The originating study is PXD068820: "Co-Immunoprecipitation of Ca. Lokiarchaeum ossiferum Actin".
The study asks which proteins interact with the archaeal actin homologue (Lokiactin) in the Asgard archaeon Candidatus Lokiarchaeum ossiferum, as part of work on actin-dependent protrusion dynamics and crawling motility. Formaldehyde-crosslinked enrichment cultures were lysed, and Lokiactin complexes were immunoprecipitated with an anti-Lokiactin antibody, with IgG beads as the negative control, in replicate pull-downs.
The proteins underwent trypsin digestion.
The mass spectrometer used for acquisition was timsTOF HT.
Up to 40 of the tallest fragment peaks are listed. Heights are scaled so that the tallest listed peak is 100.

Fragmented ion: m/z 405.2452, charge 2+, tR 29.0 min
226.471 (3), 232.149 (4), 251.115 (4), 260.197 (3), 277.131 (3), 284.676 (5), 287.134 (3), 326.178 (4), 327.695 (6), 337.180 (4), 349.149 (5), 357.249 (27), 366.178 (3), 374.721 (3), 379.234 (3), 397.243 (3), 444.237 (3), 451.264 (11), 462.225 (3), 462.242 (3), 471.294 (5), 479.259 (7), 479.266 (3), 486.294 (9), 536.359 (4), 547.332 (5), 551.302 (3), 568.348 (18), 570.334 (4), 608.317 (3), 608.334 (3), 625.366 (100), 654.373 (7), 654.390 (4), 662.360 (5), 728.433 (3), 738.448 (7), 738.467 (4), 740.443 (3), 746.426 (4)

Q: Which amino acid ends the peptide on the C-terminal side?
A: Lysine, i.e. K.

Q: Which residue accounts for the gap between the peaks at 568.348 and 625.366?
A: A gap of 57.018 fits glycine (G), residue mass 57.021.

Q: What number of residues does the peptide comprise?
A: It contains 8 residues.

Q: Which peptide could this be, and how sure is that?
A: ALGPNPLK
Certainty: 0.99

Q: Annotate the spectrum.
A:
260.197 y(2)
284.676 y(5)++
357.249 y(3)
366.178 int GPNP
471.294 y(4)
568.348 y(5)
608.334 y(6)-NH3
625.366 y(6)
738.448 y(7)

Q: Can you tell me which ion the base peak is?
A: m/z 625.366, ion y(6), the last 6 residues (GPNPLK), charge 1+.